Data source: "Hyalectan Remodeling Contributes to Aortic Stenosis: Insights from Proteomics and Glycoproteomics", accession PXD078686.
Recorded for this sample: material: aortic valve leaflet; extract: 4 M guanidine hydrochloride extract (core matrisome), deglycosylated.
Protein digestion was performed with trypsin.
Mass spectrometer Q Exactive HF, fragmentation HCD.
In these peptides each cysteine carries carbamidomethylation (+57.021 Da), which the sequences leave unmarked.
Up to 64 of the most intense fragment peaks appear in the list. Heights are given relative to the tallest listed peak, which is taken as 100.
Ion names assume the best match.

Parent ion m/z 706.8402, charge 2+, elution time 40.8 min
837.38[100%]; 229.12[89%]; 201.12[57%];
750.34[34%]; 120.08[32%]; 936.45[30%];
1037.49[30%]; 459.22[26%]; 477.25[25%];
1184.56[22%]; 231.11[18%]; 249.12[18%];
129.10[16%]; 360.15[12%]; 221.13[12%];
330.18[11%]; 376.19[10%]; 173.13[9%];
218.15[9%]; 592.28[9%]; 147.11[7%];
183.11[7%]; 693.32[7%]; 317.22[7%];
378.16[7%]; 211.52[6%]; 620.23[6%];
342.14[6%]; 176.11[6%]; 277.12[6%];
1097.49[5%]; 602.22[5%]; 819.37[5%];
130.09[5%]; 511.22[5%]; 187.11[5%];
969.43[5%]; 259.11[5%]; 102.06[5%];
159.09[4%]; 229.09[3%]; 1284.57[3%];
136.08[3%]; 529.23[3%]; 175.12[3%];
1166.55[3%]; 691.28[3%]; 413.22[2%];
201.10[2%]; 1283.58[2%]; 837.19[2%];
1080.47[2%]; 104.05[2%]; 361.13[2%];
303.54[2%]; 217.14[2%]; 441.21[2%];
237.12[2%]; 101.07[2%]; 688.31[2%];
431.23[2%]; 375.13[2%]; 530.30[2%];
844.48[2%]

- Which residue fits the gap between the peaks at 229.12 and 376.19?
  The gap equals 147.07 and corresponds to phenylalanine (F), which has a residue mass of 147.07.

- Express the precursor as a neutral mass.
  Using (m/z − 1.00728) × 2, the mass is 1411.666 Da.

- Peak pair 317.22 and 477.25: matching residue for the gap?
  The spacing of 160.03 matches cysteine (C) with carbamidomethylation, whose residue mass is 160.03.

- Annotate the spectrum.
  - y1, 147.11
- y2, 218.15
- y3, 317.22
- y4, 477.25
- y5, 592.28
- y6, 693.32
- y7, 750.34
- y8, 837.38
- y10, 1037.49
- y11, 1184.56
- b2, 229.12
- b3, 376.19
- y1-H2O, 129.10
- y1-NH3, 130.09
- y8-H2O, 819.37
- y11-H2O, 1166.55
- b4-H2O, 459.22
- a2, 201.12
- VS internal, 187.11
- FT-CO internal, 221.13
- FT-H2O internal, 231.11
- FT internal, 249.12
- EF-H2O internal, 259.11
- EF internal, 277.12
- EFT-H2O internal, 360.15
- SGTD internal, 361.13
- DCV internal, 375.13
- EFT internal, 378.16
- imm. E, 102.06
- imm. F, 120.08

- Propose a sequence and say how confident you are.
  {"VEFTVSGTDCVAK": 0.99}

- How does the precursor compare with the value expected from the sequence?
  The computed m/z is 706.8399; the error is therefore +0.4 ppm.